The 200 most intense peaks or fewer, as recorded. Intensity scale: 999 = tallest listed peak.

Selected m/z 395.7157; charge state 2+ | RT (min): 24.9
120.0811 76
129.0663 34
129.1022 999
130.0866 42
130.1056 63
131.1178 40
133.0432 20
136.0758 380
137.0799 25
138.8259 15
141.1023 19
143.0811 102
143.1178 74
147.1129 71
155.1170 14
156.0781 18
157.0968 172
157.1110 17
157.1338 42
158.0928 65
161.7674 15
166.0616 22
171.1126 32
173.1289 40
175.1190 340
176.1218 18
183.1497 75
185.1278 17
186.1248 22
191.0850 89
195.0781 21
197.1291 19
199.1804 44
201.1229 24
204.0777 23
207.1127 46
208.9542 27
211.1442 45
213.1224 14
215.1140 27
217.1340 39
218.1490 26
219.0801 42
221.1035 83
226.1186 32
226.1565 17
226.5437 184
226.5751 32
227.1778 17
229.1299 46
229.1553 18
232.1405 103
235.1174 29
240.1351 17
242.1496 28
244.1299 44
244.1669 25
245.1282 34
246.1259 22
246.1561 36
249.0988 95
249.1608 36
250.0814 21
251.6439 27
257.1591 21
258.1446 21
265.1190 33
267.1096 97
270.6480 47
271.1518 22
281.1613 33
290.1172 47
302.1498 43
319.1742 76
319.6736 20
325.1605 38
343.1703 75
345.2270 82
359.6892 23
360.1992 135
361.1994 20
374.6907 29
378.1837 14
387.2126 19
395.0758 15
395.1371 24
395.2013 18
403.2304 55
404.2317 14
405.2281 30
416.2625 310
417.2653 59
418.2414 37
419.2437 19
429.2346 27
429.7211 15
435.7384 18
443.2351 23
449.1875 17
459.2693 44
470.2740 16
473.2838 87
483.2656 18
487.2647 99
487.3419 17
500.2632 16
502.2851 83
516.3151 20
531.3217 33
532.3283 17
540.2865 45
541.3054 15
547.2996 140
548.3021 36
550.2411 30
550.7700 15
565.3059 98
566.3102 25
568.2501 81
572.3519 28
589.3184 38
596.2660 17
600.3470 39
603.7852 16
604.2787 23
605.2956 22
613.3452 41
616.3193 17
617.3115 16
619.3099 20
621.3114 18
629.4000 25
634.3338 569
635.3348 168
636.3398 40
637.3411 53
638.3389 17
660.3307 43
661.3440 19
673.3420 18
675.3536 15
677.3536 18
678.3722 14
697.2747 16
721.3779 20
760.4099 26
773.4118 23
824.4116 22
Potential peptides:
1. GVSMAVAR 99%
Modified residues: none
Elemental formula: C32H59N11O10S
Calculated mass: 789.4167 Da
Mass error: +0.2 ppm
Matched intensity: 41%
Bond coverage: 6 of 7
Protein: Enolase (eno, A0ABX5QSN3)
Residues: 114-121
Organism: Fervidobacterium changbaicum
Termini: one end was not made by the enzyme
Residues whose order the peaks leave open: G1-V2
Fragment annotation: 129.10 a2, 130.11 a2 M+1, 157.10 b2, 158.09 y1-NH3, 175.12 y1, 176.12 y1 M+1, 226.12 b3-H2O, 229.13 y2-NH3, 242.15 internal AVA, 244.13 b3, 246.16 y2, 290.12 internal SMA, 345.23 y3, 416.26 y4, 417.27 y4 M+1, 547.30 y5, 548.30 y5 M+1, 616.32 b7, 617.31 y6-NH3, 634.33 y6, 635.33 y6 M+1, 636.34 y6 M+2

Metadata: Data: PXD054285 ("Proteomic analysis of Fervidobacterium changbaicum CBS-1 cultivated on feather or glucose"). Derived from Fervidobacterium changbaicum. Comparative shotgun proteomics of the thermophilic bacterium Fervidobacterium changbaicum CBS-1 grown anaerobically on chicken feather or glucose as sole carbon source. Cellular proteome and exoproteome were analysed to find enzymes involved in feather keratin degradation. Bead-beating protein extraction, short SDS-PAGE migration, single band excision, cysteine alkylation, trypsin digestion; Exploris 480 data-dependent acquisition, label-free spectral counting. Recorded for this sample: strain: CBS-1; genome: CP026721. Peptides were generated by digestion with trypsin. Instrument | Orbitrap Exploris 480.